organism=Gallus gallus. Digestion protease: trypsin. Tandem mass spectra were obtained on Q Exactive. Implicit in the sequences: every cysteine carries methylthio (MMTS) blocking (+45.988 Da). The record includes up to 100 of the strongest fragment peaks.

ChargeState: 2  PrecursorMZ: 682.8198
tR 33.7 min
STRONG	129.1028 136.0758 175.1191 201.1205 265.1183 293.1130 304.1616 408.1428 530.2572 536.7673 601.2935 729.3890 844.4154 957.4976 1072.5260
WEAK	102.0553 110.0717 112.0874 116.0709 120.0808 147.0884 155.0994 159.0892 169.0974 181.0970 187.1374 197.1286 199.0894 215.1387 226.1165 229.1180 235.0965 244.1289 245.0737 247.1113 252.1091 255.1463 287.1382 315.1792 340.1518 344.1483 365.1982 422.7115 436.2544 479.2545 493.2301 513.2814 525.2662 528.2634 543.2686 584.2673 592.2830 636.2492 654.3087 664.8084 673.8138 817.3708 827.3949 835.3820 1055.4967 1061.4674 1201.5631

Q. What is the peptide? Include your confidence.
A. YEDIDKAPEER
How sure: 99%

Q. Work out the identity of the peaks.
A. 102.0553 (immonium E), 112.0874 (immonium R-17), 136.0758 (immonium Y), 169.0974 (int AP), 175.1191 (y1), 229.1180 (int DI), 244.1289 (int DK), 265.1183 (a2), 287.1382 (y2-17), 293.1130 (b2), 304.1616 (y2), 365.1982 (y6^2), 408.1428 (b3), 422.7115 (y7^2), 479.2545 (y8^2), 530.2572 (y4), 536.7673 (y9^2), 584.2673 (y5-17), 592.2830 (y10-18^2), 601.2935 (y5), 636.2492 (b5), 673.8138 (p-18^2), 729.3890 (y6), 817.3708 (b7-18), 827.3949 (y7-17), 835.3820 (b7), 844.4154 (y7), 957.4976 (y8), 1055.4967 (y9-17), 1072.5260 (y9), 1201.5631 (y10)

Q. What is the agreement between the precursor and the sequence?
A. From the calculated m/z, 682.8201, an error of -0.4 ppm follows.

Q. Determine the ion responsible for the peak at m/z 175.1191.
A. That's y1 at m/z 175.1191, in other words the last residue (R), charge 1+.